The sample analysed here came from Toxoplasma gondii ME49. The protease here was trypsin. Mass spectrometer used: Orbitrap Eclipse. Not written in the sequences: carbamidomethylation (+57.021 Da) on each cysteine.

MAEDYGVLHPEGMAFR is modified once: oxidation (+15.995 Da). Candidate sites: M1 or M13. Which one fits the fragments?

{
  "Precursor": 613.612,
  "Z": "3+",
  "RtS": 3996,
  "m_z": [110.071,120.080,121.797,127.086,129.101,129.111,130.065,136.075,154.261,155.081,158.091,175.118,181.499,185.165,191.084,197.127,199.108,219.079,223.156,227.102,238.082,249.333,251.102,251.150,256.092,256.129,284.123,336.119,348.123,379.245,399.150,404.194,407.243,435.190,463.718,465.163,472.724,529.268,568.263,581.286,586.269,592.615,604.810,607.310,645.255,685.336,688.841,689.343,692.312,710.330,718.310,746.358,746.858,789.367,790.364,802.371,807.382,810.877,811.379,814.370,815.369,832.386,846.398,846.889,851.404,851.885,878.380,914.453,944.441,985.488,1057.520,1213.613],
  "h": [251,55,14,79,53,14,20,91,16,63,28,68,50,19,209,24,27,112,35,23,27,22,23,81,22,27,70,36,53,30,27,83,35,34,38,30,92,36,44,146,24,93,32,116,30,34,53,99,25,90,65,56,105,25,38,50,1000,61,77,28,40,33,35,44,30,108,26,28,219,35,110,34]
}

Compatible with y5 at 581.286, y7 at 807.382 and y8 at 944.441: M1. Not compatible: M13. M[+15.9949]AEDYGVLHPEGMAFR, modified at M1.

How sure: firm
Fragment assignments:
807.382	y7
110.071	imm. H
944.441	y8
191.084	a2
581.286	y5
607.310	y11++
219.079	b2
1057.520	y9
472.724	y8++
136.075	imm. Y
710.330	y6
404.194	y7++
251.150	internal-LH
811.379	y14++ M+1
284.123	b3-CH4SO
175.118	y1
155.081	b2-CH4SO
810.877	y14++
746.358	y13++
120.080	imm. F
348.123	b3
688.841	y12++
802.371	y14-NH3++
463.718	y8-H2O++
529.268	y9++
336.119	internal-DYG
223.156	internal-LH-CO
846.398	y15++
407.243	internal-GVLH
435.190	internal-DYGV
1213.613	y11
465.163	internal-EDYG
158.091	y1-NH3
199.108	internal-PE-CO
399.150	b4-CH4SO
692.312	y6-H2O
789.367	y7-H2O
227.102	internal-PE